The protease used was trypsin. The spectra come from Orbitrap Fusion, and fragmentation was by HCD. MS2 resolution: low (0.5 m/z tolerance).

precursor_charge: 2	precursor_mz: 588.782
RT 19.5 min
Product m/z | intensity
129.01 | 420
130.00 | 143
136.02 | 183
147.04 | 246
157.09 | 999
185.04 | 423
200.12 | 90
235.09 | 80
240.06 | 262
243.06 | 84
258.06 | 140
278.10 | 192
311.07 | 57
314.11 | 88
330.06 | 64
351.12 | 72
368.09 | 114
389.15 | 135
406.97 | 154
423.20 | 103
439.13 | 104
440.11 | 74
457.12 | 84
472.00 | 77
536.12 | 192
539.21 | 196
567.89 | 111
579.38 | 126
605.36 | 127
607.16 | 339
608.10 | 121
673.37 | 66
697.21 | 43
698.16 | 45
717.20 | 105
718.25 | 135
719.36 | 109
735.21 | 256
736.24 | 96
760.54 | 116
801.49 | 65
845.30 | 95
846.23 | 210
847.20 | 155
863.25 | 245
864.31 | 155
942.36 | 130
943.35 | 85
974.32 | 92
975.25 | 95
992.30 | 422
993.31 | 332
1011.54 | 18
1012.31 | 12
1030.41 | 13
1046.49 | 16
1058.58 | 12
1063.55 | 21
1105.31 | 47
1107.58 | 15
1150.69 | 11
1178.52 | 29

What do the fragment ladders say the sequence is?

The uncharged mass of the precursor at m/z 588.782 (2+) is 1175.549 Da.

The y series is read from the C-terminus and starts from water plus a proton (19.018):
y1 147.04: +128.02 = K/Q
y2 278.10: +131.06 = M
y3 406.97: +128.87 = E
y4 536.12: +129.15 = E
y5 607.16: +71.04 = A
y6 735.21: +128.05 = K/Q
y7 863.25: +128.04 = K/Q
y8 992.30: +129.05 = E
y9 1105.31: +113.01 = L/I
Step from the final y ion to the whole peptide (MH+): 71.25 = A

The b ladder begins at 1.007 (a proton) and is read from the N-terminus:
b2 185.04: +184.03 = a gap (could be A + L/I, or P + S, in either order)
b3 314.11: +129.07 = E
b? 1030.41: +716.30 = an unresolved gap
From the final b ion to the whole peptide (MH+ minus water): 128.14 = K/Q

The matching sequence is ALEQQAEEMK, which has a calculated mass of 1175.549 Da. Telling L from I or K from Q takes more than these masses.

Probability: 0.99
Matched peaks: 129.01 is y1-18, 147.04 is y1, 157.09 is a2, 185.04 is b2, 278.10 is y2, 314.11 is b3, 368.09 is y6^2, 389.15 is y3-18, 406.97 is y3, 423.20 is y7-18^2, 536.12 is y4, 607.16 is y5, 608.10 is y5 13C, 717.20 is y6-18, 718.25 is y6-17, 735.21 is y6, 736.24 is y6 13C, 845.30 is y7-18, 846.23 is y7-17, 863.25 is y7, 864.31 is y7 13C, 974.32 is y8-18, 992.30 is y8, 993.31 is y8 13C, 1030.41 is b9, 1105.31 is y9